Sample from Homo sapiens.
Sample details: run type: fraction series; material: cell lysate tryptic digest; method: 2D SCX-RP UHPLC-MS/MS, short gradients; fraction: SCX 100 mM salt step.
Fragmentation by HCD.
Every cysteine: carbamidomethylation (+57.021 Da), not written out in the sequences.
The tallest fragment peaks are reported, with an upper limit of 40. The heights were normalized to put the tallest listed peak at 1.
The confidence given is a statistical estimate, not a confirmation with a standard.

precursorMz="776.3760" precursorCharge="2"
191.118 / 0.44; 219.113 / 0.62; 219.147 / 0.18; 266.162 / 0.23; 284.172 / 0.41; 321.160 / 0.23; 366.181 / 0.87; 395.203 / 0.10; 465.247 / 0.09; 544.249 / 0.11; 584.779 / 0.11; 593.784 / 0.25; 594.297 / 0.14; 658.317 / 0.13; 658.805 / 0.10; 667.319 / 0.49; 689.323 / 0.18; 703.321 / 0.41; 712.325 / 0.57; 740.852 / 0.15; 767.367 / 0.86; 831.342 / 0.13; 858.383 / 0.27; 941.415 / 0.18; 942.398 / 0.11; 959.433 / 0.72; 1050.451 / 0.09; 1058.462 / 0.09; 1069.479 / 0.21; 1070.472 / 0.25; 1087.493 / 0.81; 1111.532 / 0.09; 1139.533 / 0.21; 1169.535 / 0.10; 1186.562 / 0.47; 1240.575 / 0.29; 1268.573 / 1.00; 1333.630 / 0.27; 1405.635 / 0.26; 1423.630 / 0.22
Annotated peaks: 284.172 -> y(2), 858.383 -> y(6), 959.433 -> y(7), 1087.493 -> y(8), 544.249 -> y(8)++, 1186.562 -> y(9), 593.784 -> y(9)++, 1333.630 -> y(10), 667.319 -> y(10)++, 740.852 -> y(11)++, 219.113 -> b(2), 366.181 -> b(3), 465.247 -> b(4), 1139.533 -> b(9), 1268.573 -> b(10), 1405.635 -> b(11), 703.321 -> b(11)++, 266.162 -> y(2)-H2O, 395.203 -> y(3)-H2O, 941.415 -> y(7)-H2O, 942.398 -> y(7)-NH3, 1069.479 -> y(8)-H2O, 1070.472 -> y(8)-NH3, 1169.535 -> y(9)-NH3, 584.779 -> y(9)-H2O++, 658.317 -> y(10)-H2O++, 658.805 -> y(10)-NH3++, 191.118 -> a(2), 1111.532 -> a(9), 1240.575 -> a(10), 767.367 -> p-H2O++
Proposed sequence: AFFVQTCREEHK
Match probability: 99%
Runners-up: none in contention
PTMs: only the fixed ones
Elemental formula: C68H102N20O20S
Bonds covered: 9 of 11
Neutral mass: 1550.737 Da
Order not shown by the fragments: C7-E9